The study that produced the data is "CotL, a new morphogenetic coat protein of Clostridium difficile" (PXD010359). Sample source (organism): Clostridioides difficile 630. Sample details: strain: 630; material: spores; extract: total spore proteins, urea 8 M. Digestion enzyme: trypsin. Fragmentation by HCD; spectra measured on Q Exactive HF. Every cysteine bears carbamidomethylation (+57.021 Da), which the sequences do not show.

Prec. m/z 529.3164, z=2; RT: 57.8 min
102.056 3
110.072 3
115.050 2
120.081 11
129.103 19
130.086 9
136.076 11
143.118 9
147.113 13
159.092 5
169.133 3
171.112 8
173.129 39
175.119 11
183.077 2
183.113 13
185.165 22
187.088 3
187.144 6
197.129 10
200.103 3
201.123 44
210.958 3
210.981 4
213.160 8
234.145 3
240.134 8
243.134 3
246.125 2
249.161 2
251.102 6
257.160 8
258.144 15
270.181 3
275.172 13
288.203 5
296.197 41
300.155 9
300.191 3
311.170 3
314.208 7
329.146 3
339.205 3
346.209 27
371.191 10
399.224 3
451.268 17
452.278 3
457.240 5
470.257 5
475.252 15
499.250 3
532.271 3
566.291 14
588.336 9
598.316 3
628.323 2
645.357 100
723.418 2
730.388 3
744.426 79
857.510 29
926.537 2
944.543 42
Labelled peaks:
102.056	Imm-E
129.103	y1-H2O
130.086	y1-NH3
143.118	GL-CO internal
147.113	y1
171.112	GL internal
173.129	a2
183.113	b2-H2O
185.165	IV-CO internal
200.103	AQ internal
201.123	b2
213.160	IV internal
243.134	LE internal
257.160	y2-H2O
258.144	y2-NH3
270.181	IVG internal
275.172	y2
296.197	b3-H2O
300.155	GLE internal
300.191	SIV internal
314.208	b3
329.146	EAQ internal
346.209	y3
371.191	GLEA internal
399.224	VGLE internal
457.240	y4-H2O
475.252	y4
588.336	y5
645.357	y6
744.426	y7
857.510	y8
926.537	y9-H2O
944.543	y9
Top candidate: ISIVGLEAQK
Conf.: secure
Other possibilities: none in contention
Modifications: none | Molecular formula: C47H84N12O15 | Theoretical neutral mass: 1056.6179 Da | Precursor mass error: +0.3 ppm | Intensity explained: 79% | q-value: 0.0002 | Measured neutral mass: 1056.618 Da